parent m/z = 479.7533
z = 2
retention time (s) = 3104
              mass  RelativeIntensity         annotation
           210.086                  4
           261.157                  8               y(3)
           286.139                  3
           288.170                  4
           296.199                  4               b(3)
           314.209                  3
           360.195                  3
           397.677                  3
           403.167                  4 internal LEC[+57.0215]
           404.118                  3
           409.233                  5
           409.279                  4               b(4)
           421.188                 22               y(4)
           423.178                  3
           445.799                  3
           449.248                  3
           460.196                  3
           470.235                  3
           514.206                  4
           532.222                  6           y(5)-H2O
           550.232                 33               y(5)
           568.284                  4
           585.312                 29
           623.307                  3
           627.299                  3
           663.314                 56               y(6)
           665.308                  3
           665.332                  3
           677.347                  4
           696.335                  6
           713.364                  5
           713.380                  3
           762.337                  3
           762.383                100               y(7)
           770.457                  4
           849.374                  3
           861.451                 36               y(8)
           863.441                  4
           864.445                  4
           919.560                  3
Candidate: PVVLEC[+57.0215]GGK 99%
Molecular formula: C41H71N11O13S | Error: -3.4 ppm | Share of listed intensity explained: 68% | Bond coverage: 6 of 8 | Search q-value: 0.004 | Cleavage: one end was not made by the enzyme | Order taken from the database: G7-K9

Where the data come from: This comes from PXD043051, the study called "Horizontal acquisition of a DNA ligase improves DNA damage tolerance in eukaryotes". The sample under study is from Adineta vaga. Recorded for this sample: material: whole animal soluble protein extract. Cleaved with trypsin. Note that the instrument was timsTOF Pro.